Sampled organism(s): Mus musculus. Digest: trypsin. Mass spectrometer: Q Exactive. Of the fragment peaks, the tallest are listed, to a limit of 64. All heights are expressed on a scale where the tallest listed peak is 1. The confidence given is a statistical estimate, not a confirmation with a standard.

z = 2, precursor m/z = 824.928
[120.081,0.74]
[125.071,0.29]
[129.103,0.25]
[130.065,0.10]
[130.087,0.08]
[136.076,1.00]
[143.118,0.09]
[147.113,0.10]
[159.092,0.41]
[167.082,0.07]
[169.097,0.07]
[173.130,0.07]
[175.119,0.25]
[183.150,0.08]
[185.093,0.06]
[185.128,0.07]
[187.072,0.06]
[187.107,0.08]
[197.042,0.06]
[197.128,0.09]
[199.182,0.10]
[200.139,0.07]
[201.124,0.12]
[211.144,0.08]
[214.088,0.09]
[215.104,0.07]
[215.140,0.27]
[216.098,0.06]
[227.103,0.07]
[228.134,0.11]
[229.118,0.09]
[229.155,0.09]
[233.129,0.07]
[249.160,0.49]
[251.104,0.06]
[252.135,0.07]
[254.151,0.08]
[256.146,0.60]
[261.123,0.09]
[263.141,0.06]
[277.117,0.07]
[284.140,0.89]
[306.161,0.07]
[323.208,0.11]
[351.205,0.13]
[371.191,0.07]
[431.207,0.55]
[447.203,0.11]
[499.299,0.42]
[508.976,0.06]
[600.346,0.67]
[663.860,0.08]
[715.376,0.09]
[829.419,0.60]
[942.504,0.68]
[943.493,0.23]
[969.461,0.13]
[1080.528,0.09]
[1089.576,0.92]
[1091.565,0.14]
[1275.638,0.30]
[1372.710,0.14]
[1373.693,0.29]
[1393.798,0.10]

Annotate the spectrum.
y1 at 175.12; y4 at 499.30; y5 at 600.35; y6 at 715.38; y7 at 829.42; y8 at 942.50; y9 at 1089.58; y10 at 1275.64; y11 at 1372.71; a2 at 249.16; int LP-CO at 183.15; int LN-CO at 200.14; int LP at 211.14; int LN at 228.13; int PW-CO at 256.15; int PW at 284.14; int PWF at 431.21; imm(F) at 120.08; imm(Y) at 136.08; imm(W) at 159.09

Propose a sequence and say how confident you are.
YLPWFLNDTPNIR, almost certain, 99%